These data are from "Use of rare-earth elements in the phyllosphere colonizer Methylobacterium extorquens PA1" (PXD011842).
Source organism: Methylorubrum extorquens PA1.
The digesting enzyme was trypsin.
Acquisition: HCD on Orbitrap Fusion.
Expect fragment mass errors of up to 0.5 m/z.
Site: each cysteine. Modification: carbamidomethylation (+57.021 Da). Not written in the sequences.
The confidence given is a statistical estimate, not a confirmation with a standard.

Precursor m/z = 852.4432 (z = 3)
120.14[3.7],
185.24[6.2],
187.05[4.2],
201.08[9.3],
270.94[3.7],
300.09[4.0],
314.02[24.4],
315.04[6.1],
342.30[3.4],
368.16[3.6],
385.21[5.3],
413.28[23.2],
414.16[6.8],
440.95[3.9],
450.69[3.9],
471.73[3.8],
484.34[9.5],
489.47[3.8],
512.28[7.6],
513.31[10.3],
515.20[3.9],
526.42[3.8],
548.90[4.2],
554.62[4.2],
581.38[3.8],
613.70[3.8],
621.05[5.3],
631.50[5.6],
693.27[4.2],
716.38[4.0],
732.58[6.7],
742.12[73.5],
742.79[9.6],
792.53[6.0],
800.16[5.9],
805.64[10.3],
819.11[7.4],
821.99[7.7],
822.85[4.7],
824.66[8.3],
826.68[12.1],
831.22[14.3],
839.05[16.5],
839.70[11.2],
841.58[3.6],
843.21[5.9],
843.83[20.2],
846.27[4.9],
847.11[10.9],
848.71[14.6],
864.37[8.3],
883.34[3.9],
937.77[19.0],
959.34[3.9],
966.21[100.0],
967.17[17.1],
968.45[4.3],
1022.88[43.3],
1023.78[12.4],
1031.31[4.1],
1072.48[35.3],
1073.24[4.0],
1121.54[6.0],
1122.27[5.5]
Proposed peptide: AELVVIGFEDPQEADRALNELAR, probability 90%
Calculated monoisotopic mass: 2554.3027 Da
Explained intensity: 53%
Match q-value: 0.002
Protein: Membrane protein of uknown function UCP014873 (TK0001_4944, A0A2N9AW09)
Residues: 9-31
Organism: Methylorubrum extorquens
Explained peaks:
120.14,imm(F)
201.08,b2
314.02,b3
413.28,b4
414.16,b4 13C
484.34,a5
512.28,b5
693.27,y12^2
742.12,y13^2
864.37,y15^2
937.77,y16^2
966.21,y17^2
1022.88,y18^2
1072.48,y19^2
1121.54,y20^2